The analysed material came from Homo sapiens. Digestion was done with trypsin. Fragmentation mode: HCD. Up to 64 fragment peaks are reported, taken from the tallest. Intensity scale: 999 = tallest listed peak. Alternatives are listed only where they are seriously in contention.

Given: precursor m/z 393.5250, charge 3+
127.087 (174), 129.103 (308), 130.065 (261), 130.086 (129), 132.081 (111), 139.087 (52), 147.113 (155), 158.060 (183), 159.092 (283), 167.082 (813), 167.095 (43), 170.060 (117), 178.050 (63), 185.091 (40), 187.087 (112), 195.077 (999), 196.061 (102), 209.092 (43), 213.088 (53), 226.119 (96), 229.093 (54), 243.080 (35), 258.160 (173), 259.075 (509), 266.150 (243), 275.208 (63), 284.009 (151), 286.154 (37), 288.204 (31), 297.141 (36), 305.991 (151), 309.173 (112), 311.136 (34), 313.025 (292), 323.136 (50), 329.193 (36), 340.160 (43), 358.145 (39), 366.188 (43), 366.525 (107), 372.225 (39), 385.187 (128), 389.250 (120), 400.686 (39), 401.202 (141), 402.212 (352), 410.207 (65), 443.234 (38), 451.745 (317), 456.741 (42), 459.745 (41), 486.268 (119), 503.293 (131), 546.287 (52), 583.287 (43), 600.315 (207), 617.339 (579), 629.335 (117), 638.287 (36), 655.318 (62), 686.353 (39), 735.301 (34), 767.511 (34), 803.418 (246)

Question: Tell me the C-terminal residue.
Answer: The residue is lysine (K).

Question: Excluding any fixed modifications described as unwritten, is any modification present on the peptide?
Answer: Yes, it has oxidation on M2.

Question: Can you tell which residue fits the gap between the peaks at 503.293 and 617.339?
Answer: Measured gap 114.046 versus residue mass 114.043: a match to asparagine (N).

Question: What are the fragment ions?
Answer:
129.103 y1-18
130.086 y1-17
147.113 y1
159.092 imm W
213.088 b2-64
259.075 b2-18
275.208 y2
309.173 y5^2
358.145 b3-18
372.225 y3-17
389.250 y3
402.212 y6^2
443.234 y7-17^2
451.745 y7^2
486.268 y4-17
503.293 y4
600.315 y5-17
617.339 y5
803.418 y6

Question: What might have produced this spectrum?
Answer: EM(ox)VWNNNKK [99%]

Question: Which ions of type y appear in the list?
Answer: y1, y2, y3, y4, y5, y6 and y7.

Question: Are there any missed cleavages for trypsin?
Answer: Count: 1. Location: after K8.